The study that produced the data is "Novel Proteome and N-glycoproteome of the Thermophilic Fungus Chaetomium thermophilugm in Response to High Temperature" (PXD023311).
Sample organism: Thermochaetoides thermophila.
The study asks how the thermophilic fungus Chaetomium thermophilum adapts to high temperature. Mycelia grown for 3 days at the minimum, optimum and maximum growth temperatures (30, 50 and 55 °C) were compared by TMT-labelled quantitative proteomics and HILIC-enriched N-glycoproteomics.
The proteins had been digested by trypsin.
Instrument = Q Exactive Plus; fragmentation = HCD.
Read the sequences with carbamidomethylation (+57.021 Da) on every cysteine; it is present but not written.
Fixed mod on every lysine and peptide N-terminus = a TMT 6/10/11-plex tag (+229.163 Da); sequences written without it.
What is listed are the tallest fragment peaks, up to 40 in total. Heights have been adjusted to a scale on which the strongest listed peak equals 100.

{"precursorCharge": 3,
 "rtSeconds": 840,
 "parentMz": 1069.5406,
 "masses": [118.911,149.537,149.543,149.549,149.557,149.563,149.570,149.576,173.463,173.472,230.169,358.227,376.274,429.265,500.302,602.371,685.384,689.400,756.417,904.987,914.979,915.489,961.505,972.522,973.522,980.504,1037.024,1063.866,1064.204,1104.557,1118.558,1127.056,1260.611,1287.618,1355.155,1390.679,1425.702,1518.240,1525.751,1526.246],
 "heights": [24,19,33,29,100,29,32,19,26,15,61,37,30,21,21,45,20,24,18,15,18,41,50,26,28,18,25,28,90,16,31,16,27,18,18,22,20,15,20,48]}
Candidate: QAAANAAQSEDNAKENYGPESPEK (90%)
Calculated monoisotopic mass: 3205.6096 Da; Error: -3.0 ppm; Explained intensity: 45%; Backbone bonds with an ion: 11 of 23; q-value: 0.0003; Protein's organism: Chaetomium thermophilum; Precursor neutral mass: 3205.600 Da
Fragment ions:
230.17 whole tag
358.23 b1
376.27 y1
429.27 b2
500.30 b3
602.37 y3
685.38 b5
689.40 y4
756.42 b6
914.98 b14^2+
915.49 y6
972.52 y7
973.52 y7 iso1
1063.87 p-NH3^3+
1064.20 p-NH3^3+ iso1
1118.56 y8-NH3